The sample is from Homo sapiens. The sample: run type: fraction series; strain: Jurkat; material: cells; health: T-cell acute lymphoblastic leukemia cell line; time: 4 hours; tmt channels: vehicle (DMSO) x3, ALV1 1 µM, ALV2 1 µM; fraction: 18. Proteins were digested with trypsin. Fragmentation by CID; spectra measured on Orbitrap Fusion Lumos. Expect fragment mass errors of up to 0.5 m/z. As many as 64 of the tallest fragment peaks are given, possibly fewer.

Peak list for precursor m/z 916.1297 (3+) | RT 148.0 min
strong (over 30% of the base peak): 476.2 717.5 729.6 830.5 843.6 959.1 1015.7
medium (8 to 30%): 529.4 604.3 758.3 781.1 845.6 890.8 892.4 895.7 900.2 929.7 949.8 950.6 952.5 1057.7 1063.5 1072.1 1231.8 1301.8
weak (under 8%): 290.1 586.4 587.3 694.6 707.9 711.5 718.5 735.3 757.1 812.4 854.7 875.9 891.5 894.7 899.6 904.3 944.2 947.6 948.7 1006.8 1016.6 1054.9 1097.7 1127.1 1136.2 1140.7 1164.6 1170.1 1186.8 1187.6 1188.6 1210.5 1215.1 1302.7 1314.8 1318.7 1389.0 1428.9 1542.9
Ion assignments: y4 at 476.2; b3 at 529.4; y5-H2O at 586.4; y5 at 604.3; b11-H2O^2+ at 707.9; b5-H2O at 711.5; y6 at 717.5; y6 M+1 at 718.5; b5 at 729.6; y13^2+ at 758.3; b12^2+ at 781.1; y7 at 830.5; b6 at 843.6; b13^2+ at 845.6; y8 at 929.7; y16^2+ at 952.5; b15^2+ at 959.1; b16^2+ at 1015.7; y9 at 1057.7; b17-H2O^2+ or b17-NH3^2+ at 1063.5; b17^2+ at 1072.1; b18-H2O^2+ at 1127.1; b18^2+ at 1136.2; b19^2+ at 1164.6; y10 at 1186.8; y10 M+1 at 1187.6; b9 at 1231.8; b10-NH3 at 1301.8; b10-NH3 M+1 at 1302.7; y11 at 1314.8; b10 at 1318.7; y12 at 1428.9; b12-H2O at 1542.9
Leading candidate: (+229.16)-SVLTVNPC(+57.02)MSNQEQVLLQGEDR - secure
Modifications: a TMT 6/10/11-plex tag on the N-terminus and carbamidomethylation on C8
Backbone bonds with an ion: 14 of 21
Species: Homo sapiens
Observed mass: 2745.367 Da